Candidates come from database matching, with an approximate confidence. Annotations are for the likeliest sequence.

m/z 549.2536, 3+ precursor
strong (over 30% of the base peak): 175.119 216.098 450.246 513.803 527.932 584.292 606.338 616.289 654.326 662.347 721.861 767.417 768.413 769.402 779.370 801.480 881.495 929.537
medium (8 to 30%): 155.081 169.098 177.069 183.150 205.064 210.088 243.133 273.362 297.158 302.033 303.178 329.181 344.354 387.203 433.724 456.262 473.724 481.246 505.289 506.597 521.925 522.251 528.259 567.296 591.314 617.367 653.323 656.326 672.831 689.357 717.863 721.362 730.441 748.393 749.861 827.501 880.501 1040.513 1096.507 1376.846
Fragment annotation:
m/z 175.119: y_1 +R
m/z 591.314: y_5
m/z 662.347: y_6 +A
m/z 473.724: y_8^2 +HM[Oxidation]
m/z 616.289: y_11^2 +GLD
m/z 672.831: y_12^2 +I
m/z 721.362: y_13^2 +P
m/z 749.861: y_14^2 +G
m/z 205.064: b_2 +M[Oxidation]G
m/z 584.292: y_11-64^2
m/z 689.357: y_13-64^2
m/z 567.296: b_6-18
m/z 177.069: a_2
m/z 721.861: y_13^2 13C
Potential peptides:
1) M[Oxidation]GPIGLDHM[Oxidation]ASSIER 80%
2) M[Oxidation]GPLGLDHM[Oxidation]ASSIER 10%
Mass alone cannot separate the I and L versions.
Probable co-eluting peptide: KFYGPEGPYGVFAGR [z=3] - y_3 303.178, y_4 450.246, y_6 606.338, y_7 769.402, b_7 779.370, b_10 1096.507

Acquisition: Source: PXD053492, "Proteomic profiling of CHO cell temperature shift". The sample was taken from Cricetulus griseus. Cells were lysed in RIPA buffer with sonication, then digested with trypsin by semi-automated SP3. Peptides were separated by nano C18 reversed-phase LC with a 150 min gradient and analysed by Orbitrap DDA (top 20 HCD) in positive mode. The sample: strain: CHO-K1 (monoclonal antibody producing); material: cells; medium: SFM-II; treatment: 37 °C (no shift). Enzyme: trypsin. The mass spectrometer used was Orbitrap Eclipse, with HCD as the fragmentation method.